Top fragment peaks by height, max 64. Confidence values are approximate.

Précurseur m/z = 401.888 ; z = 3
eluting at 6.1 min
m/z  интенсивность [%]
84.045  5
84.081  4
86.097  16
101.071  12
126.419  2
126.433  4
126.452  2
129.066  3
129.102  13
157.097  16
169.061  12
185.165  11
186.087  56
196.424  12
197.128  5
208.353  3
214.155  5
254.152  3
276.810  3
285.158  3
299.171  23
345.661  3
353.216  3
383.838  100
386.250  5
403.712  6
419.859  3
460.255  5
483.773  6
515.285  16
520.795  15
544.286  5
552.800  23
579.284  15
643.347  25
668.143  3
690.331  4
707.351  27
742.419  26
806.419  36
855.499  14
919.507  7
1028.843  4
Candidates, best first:
1) VGQIVQEM(ox)RK	very strong, 99%
Molecular formula: C50H90N16O16S; Calculated monoisotopic mass: 1202.6441 Da; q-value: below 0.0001; Source protein: Elongation factor 2 (SMACR_00852, A0A8S9A7J5); Location: 817-826; Species: Sordaria macrospora; Residues the ladder does not order: E7-K10
Annotated peaks: 806.419 -> y6, 707.351 -> y5, 742.419 -> y6-CH4SO, 552.800 -> y9 2+, 299.171 -> internal GQI, 86.097 -> immonium L/I, 157.097 -> b2, 515.285 -> y8-H2O 2+, 520.795 -> y9-CH4SO 2+, 579.284 -> y4, 129.102 -> a2, 101.071 -> immonium Q, 919.507 -> y7, 403.712 -> y6 2+, 544.286 -> y9-NH3 2+, 460.255 -> y7 2+, 386.250 -> y3-CH4SO, 84.045 -> immonium E-H2O, 690.331 -> y5-NH3, 84.081 -> immonium K-NH3, 285.158 -> b3, 345.661 -> y5-NH3 2+

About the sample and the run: Source organism: Sordaria macrospora. Experimental condition: strain: R19027 (wild type); genotype: wild type; genome: PRJNA391581; material: mycelium; time: 7 days; medium: BMM liquid medium; method: trypsin digestion, pH 8. Peptides were produced with trypsin as the protease.